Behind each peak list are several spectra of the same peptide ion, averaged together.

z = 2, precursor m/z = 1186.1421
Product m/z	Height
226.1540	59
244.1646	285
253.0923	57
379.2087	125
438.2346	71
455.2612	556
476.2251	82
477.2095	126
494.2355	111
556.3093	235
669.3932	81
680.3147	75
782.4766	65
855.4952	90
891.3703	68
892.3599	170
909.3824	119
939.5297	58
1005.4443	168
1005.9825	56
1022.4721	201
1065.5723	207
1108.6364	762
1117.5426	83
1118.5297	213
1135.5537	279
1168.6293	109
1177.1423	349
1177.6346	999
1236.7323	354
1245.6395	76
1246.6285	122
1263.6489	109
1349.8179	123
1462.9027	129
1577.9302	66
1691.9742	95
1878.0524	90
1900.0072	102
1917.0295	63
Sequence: QIHDWNDLIKPGVSVITPNPK, 99%
Calculated mass: 2370.2696 Da; Share of listed intensity explained: 97%; Backbone bonds with an ion: 14 of 20; Protein: Sulfate-binding protein (sbp, P0AG78); Position in protein: 127-147; Residues whose order the peaks leave open: Q1-I2, P11-V13, S14-V15, P18-N19, P20-K21
Peak assignments: 226.1540 = y2-H2O+, 244.1646 = y2+, 253.0923 = HD internal, 379.2087 = b3+, 438.2346 = y4-NH3+, 455.2612 = y4+, 476.2251 = b4-H2O+, 477.2095 = b4-NH3+, 494.2355 = b4+, 556.3093 = y5+, 669.3932 = y6+, 680.3147 = b5+, 855.4952 = y8+, 891.3703 = b7-H2O+, 892.3599 = b7-NH3+, 909.3824 = b7+, 939.5297 = y17++, 1005.4443 = b8-NH3+, 1022.4721 = b8+, 1065.5723 = y19++, 1108.6364 = y11+, 1117.5426 = b9-H2O+, 1118.5297 = b9-NH3+, 1135.5537 = b9+, 1177.1423 = precursor-H2O++, 1177.6346 = precursor-NH3++, 1236.7323 = y12+, 1245.6395 = b10-H2O+, 1246.6285 = b10-NH3+, 1263.6489 = b10+, 1349.8179 = y13+, 1462.9027 = y14+, 1577.9302 = y15+, 1691.9742 = y16+, 1878.0524 = y17+, 1900.0072 = b17-NH3+, 1917.0295 = b17+

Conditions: The sample was prepared from Escherichia coli. Ions fragmented via HCD.